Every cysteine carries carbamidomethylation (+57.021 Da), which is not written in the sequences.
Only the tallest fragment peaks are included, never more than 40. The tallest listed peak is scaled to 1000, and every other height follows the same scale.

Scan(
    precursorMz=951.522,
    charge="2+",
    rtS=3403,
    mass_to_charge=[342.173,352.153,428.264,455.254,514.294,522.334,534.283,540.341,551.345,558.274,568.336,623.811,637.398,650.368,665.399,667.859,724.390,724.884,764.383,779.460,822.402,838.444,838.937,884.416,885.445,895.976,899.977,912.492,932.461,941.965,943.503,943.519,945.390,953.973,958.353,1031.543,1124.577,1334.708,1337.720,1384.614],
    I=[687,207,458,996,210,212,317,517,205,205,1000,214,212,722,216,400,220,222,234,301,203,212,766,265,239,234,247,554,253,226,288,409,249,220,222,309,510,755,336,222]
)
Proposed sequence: LLNNLPLPDYVHPQLR (0.90)
Mods: none
Chemical formula: C88H140N24O23
Bonds covered: 7 of 15
Precursor neutral mass: 1901.029 Da
Stretches of unproven order: P8-D9, Y10-V11, H12-R16
Fragment ions: 342.173 -> internal-LNN, 455.254 -> b4, 568.336 -> b5, 637.398 -> a6, 650.368 -> y5, 665.399 -> b6, 667.859 -> y11(2+), 724.390 -> y12(2+), 838.444 -> y14(2+), 912.492 -> y7, 1124.577 -> y9, 1334.708 -> y11

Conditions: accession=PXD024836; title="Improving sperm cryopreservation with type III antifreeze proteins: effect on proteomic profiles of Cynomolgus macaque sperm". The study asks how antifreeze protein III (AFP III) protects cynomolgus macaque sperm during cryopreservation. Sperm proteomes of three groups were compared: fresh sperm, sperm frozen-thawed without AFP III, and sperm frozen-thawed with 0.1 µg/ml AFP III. Recorded for this sample: organism: Macaca fascicularis; material: sperm. Cleavage enzyme: trypsin. The instrument used was timsTOF Pro.